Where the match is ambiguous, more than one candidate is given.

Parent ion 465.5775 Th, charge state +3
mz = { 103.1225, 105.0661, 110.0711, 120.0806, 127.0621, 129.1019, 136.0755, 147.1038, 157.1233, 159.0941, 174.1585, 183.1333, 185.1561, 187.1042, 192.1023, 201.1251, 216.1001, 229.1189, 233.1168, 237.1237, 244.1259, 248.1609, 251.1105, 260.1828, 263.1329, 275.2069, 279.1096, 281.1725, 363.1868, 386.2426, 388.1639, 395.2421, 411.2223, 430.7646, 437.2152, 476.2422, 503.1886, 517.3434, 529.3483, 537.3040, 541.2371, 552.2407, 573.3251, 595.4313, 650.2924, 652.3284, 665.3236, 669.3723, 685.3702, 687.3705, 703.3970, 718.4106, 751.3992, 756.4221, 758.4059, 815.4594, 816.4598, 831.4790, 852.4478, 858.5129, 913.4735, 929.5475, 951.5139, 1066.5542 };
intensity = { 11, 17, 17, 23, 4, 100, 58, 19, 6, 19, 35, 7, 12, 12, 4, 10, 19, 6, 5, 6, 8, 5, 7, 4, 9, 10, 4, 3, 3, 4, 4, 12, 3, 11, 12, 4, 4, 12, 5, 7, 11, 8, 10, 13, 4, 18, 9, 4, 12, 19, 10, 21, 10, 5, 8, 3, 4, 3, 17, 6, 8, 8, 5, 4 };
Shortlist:
- SQLDVTVDFDKK | almost certain
PTMs: none; Molecular formula: C61H99N15O22; Calculated mass: 1393.7089 Da; Cleavages seen: 8 of 11
Matched peaks:
120.0806  immonium F
129.1019  y1-H2O
187.1042  y3-NH3²⁺
216.1001  b2
275.2069  y2
537.3040  y4
652.3284  y5
751.3992  y6
852.4478  y7
951.5139  y8
1066.5542  y9

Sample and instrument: The enzyme used for digestion was trypsin.